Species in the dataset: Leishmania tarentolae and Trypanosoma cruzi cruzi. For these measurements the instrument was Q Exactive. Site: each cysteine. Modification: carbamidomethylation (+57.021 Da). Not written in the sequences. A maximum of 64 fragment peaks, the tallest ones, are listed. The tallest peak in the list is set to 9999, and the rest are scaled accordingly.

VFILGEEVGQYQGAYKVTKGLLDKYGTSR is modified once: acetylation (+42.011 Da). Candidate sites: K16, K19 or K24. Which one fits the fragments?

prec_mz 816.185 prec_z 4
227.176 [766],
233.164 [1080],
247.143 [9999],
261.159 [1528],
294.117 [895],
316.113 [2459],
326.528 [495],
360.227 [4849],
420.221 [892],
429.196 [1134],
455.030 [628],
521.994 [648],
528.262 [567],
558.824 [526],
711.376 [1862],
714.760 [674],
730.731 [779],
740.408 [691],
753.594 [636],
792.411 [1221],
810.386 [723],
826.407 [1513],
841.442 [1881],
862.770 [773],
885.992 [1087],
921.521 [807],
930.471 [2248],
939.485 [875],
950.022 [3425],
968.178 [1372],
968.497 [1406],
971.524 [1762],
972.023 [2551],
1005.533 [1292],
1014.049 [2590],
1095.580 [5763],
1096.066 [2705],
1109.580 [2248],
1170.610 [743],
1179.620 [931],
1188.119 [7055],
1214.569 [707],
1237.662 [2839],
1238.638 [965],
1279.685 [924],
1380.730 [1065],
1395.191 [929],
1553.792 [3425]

A modification at K19 accounts for y13++ at 740.408, y11 at 1279.685 and y12 at 1380.730, whereas one at K16 does not. The ions y6 at 711.376, y7 at 826.407 and y10 at 1109.580 fit K19 and not K24. The site is K19: VFILGEEVGQYQGAYKVTK[+42.0106]GLLDKYGTSR.

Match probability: 98%
Assigned peaks: 227.176 is internal IL; 233.164 is internal FI-CO; 247.143 is b2; 261.159 is internal FI; 316.113 is internal GEE; 360.227 is b3; 420.221 is y4; 429.196 is internal LGEE; 711.376 is y6; 730.731 is y19+++; 740.408 is y13++; 792.411 is y21+++; 826.407 is y7; 885.992 is y15++; 921.521 is y16++; 930.471 is y25+++; 939.485 is y8; 950.022 is y17++; 968.178 is y26+++; 968.497 is y26+++ iso1; 1005.533 is y18-NH3++; 1014.049 is y18++; 1095.580 is y19++; 1096.066 is y19++ iso1; 1109.580 is y10; 1179.620 is y21-NH3++; 1188.119 is y21++; 1237.662 is y22++; 1279.685 is y11; 1380.730 is y12; 1395.191 is y25++